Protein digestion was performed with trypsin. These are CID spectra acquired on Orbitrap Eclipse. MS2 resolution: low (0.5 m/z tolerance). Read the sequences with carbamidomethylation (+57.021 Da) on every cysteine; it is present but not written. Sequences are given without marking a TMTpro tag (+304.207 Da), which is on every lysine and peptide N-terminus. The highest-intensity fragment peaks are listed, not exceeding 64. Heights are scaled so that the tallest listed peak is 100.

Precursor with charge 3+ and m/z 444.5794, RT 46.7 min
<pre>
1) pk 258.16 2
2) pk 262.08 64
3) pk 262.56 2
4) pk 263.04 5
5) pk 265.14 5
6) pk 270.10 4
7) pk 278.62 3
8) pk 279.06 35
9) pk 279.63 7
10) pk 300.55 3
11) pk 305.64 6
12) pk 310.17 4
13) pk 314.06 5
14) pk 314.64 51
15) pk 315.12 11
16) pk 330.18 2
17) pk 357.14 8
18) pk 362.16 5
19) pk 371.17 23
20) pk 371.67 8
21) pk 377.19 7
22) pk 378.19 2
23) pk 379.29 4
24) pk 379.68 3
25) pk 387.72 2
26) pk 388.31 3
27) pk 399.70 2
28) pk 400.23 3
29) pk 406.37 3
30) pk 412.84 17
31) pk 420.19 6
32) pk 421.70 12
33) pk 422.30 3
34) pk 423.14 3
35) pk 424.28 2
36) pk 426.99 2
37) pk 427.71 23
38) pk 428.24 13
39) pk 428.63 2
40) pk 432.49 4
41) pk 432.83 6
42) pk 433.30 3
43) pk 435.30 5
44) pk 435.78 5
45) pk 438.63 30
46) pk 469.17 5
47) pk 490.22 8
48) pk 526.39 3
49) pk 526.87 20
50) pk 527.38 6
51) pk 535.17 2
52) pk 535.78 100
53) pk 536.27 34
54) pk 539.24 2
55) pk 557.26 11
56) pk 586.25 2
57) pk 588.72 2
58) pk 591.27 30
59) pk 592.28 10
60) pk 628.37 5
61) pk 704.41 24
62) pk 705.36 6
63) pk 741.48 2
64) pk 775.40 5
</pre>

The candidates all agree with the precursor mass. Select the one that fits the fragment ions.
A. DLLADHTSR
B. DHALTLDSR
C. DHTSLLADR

Answer: B, DHALTLDSR.

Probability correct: 99%
Annotation:
  262.08 y2
  377.19 y3
  490.22 y4
  591.27 y5
  704.41 y6
  775.40 y7
  388.31 y7(2+)
  420.19 b1
  557.26 b2
  279.06 b2(2+)
  628.37 b3
  314.64 b3(2+)
  741.48 b4
  371.17 b4(2+)
  421.70 b5(2+)
  535.78 b7(2+)
  412.84 b5-H2O(2+)
  526.87 b7-H2O(2+)
  438.63 precursor-H2O(3+)
  378.19 y3 M+1
  592.28 y5 M+1
  705.36 y6 M+1